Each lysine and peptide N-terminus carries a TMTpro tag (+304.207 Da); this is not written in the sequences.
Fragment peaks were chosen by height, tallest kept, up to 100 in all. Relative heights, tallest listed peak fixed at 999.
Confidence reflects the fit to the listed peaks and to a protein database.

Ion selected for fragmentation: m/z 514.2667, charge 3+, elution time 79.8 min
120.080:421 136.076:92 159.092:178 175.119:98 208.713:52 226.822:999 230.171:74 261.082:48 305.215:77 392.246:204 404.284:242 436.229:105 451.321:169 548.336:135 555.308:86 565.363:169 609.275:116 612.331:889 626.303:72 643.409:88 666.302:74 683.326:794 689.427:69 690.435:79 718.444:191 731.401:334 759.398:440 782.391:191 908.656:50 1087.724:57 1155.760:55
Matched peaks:
mz,ion
120.080,imm(F)
136.076,imm(Y)
159.092,imm(W)
175.119,y1
305.215,cleaved tag
392.246,b1
436.229,y3
555.308,b2
609.275,y4-17
612.331,b3
626.303,y4
666.302,y5-17
683.326,y5
731.401,a4
759.398,b4
782.391,y6
Interpretation: SYGFVGW(kyn)NFR - highly likely
PTMs: oxidation to kynurenine on W7 | Theoretical neutral mass: 1539.7795 Da | Mass error: -0.8 ppm | Bonds covered: 8 of 9 | Protein: ABC-type Dipeptide transport protein, periplasmic (dppA, Q6MQU9) | Protein positions: 285-294 | Taxon: Bdellovibrio bacteriovorus | Order taken from the database: N8-F9

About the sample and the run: Protease used: trypsin. Instrument = Orbitrap Fusion Lumos.